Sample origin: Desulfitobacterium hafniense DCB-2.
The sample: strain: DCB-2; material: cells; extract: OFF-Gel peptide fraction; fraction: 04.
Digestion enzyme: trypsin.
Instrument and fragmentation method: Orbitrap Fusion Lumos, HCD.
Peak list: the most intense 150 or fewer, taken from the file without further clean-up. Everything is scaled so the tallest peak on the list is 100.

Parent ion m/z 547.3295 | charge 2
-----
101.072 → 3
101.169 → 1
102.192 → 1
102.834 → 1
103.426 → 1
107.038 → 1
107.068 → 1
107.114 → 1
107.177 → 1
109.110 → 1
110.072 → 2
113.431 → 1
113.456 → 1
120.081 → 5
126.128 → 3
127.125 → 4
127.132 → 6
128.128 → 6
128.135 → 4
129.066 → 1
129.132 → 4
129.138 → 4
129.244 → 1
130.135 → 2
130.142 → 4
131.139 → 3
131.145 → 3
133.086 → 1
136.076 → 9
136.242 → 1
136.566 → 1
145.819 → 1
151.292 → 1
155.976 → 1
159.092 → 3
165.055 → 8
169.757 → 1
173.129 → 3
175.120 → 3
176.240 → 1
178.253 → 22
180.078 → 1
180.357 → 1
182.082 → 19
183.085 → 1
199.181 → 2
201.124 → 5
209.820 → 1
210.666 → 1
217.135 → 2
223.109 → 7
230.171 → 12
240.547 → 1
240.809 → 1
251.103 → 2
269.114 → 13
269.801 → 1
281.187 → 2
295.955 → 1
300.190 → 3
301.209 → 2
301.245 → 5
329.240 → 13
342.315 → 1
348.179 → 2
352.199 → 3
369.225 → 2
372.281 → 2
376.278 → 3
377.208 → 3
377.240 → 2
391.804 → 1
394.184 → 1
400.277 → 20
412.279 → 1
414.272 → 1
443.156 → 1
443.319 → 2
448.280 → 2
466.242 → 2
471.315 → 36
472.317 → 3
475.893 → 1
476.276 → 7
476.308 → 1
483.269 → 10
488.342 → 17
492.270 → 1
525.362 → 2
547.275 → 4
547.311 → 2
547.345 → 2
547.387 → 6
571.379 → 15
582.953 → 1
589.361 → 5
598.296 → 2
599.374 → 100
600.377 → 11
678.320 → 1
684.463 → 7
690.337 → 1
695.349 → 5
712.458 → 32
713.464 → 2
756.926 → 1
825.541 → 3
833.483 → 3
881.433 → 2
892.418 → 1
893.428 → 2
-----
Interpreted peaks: 182.082 [y1 +Y]; 269.114 [y2 +S]; 329.240 [b1 +(+229.16)-V]; 400.277 [b2 +A]; 471.315 [b3 +A]; 599.374 [b4 +Q]; 712.458 [b5 +I]; 825.541 [b6 +L]; 251.103 [y2-18]; 301.245 [a1]; 372.281 [a2]; 443.319 [a3]; 571.379 [a4]; 684.463 [a5]; 173.129 [int. LS-28]; 201.124 [int. LS]; 101.072 [imm. Q]; 136.076 [imm. Y]; 230.171 [tag ion]; 126.128 [reporter]; 127.125 [reporter]; 127.132 [reporter]; 128.128 [reporter]; 128.135 [reporter]; 129.132 [reporter]; 129.138 [reporter]; 130.135 [reporter]; 130.142 [reporter]; 131.139 [reporter]; 131.145 [reporter]; 183.085 [y1+i]; 472.317 [b3+i]; 600.377 [b4+i]; 713.464 [b5+i]
Rank 1: (+229.16)-VAAQILSY
Probability: 99%
Modifications: a TMT 6/10/11-plex tag on the N-terminus; Error: +5.7 ppm; Backbone bonds with an ion: 7 of 7; Source protein: Uncharacterized protein (Dhaf_4385, B8FVI8); Measured neutral mass: 1092.644 Da